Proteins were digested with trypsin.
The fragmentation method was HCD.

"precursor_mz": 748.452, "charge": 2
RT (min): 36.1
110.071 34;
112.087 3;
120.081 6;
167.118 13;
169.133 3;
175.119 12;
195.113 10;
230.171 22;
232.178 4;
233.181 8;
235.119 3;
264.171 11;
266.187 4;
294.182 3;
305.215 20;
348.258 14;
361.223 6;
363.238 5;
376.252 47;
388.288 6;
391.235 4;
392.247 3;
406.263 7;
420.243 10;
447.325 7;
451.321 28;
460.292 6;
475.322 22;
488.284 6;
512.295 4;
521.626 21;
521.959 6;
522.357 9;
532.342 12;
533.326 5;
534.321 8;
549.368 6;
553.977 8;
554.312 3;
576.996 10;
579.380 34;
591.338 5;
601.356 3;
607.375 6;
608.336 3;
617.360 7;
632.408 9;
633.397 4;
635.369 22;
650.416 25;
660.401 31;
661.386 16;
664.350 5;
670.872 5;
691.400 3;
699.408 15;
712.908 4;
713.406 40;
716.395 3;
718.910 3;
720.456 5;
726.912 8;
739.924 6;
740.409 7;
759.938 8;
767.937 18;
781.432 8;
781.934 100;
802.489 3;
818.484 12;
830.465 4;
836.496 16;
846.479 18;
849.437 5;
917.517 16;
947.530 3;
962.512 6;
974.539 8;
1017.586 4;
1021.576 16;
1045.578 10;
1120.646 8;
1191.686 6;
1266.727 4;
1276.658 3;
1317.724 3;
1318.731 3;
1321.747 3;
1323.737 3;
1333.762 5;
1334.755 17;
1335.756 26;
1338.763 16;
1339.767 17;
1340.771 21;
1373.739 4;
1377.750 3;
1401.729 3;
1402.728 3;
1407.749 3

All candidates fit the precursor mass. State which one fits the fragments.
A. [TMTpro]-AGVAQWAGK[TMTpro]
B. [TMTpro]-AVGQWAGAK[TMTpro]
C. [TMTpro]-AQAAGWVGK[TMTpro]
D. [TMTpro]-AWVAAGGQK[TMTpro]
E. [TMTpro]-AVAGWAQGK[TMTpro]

Answer: B
In terms of matched b and y ions, the counts are 7 for A, 15 for B, 4 for C, 7 for D and 6 for E.

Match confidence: 99%
Interpreted peaks: 305.215 (whole tag), 348.258 (a1), 376.252 (b1), 447.325 (a2), 451.321 (y1), 475.322 (b2), 522.357 (y2), 532.342 (b3), 579.380 (y3), 632.408 (y4-H2O), 650.416 (y4), 660.401 (b4), 818.484 (a5), 836.496 (y5), 846.479 (b5), 917.517 (b6), 947.530 (y6-NH3), 974.539 (b7), 1017.586 (a8), 1021.576 (y7), 1045.578 (b8), 1120.646 (y8)